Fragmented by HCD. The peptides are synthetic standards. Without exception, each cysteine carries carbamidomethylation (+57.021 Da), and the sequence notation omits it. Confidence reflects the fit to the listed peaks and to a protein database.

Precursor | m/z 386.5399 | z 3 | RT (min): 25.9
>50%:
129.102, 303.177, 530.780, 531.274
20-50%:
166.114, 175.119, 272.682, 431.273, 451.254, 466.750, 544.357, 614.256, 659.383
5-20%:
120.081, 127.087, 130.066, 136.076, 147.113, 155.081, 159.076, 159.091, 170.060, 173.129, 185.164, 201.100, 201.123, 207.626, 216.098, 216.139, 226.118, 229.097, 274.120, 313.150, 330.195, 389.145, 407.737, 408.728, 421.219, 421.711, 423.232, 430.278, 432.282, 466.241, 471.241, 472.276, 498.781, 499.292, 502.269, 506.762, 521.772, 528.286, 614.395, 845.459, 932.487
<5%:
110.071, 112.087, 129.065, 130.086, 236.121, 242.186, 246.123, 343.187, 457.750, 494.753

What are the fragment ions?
[(112.087, "imm. R-17"), (127.087, "a2"), (129.065, "internal GA"), (155.081, "b2"), (159.076, "internal AS"), (159.091, "imm. W"), (175.119, "y1"), (207.626, "y4-17^2+"), (216.098, "internal GAS"), (216.139, "y4^2+"), (226.118, "b3"), (242.186, "internal LK"), (246.123, "internal SW-28"), (272.682, "y5^2+"), (274.120, "internal SW"), (303.177, "y3"), (313.150, "b4"), (330.195, "y6^2+"), (389.145, "internal SWD"), (423.232, "y7^2+"), (431.273, "y4"), (466.750, "y8^2+"), (502.269, "y9^2+"), (521.772, "y10-18^2+"), (530.780, "y10^2+"), (544.357, "y5"), (614.256, "b6"), (659.383, "y6"), (845.459, "y7"), (932.487, "y8")]

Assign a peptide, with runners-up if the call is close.
PGASWDLKGAR
Estimated probability: 0.99
Close rivals: -